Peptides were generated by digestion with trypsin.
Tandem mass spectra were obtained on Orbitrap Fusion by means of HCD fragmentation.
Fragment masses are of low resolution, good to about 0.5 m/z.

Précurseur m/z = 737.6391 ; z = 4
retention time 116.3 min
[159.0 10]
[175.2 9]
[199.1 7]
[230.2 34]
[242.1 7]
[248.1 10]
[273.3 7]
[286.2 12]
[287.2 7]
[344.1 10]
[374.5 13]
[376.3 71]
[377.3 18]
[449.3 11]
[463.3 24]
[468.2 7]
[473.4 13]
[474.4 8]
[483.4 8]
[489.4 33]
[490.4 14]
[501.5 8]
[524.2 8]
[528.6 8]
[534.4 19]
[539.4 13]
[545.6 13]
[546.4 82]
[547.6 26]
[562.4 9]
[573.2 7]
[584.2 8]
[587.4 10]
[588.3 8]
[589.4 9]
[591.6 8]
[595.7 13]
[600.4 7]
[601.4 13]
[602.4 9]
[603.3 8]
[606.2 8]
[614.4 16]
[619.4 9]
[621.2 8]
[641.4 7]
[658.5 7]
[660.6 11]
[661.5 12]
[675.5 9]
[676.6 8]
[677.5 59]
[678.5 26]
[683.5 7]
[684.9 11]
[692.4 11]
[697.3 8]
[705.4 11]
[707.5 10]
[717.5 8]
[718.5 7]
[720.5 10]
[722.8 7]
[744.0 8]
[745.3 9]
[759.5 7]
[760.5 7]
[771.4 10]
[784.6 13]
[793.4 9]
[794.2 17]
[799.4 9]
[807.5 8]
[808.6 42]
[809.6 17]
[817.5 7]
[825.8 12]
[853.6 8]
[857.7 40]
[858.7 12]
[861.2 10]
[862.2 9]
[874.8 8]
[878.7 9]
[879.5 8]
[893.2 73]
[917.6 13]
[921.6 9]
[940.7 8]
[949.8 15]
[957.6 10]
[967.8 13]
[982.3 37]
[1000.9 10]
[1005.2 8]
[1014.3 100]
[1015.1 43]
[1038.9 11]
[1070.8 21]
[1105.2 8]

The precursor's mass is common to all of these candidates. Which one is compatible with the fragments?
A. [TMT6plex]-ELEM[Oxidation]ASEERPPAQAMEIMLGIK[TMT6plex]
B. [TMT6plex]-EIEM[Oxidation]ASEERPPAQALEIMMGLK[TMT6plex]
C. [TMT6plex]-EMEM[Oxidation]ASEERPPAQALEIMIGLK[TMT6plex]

B, which is [TMT6plex]-EIEM[Oxidation]ASEERPPAQALEIMMGLK[TMT6plex]. Ion types: b and y; matched: 12 for A, 18 for B and 10 for C.

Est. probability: 0.99
Labelled peaks: 1014.3 -> b16++, 546.4 -> y3+, 893.2 -> b14++, 376.3 -> y1+, 677.5 -> y4+, 808.6 -> y5+, 857.7 -> b13++, 489.4 -> y2+, 547.6 -> y3+ 13C, 678.5 -> y4+ 13C, 1070.8 -> b17++, 377.3 -> y1+ 13C, 809.6 -> y5+ 13C, 949.8 -> b15++, 490.4 -> y2+ 13C, 601.4 -> b3+, 793.4 -> b12++, 921.6 -> y6+, 717.5 -> y11++, 1005.2 -> b16-H2O++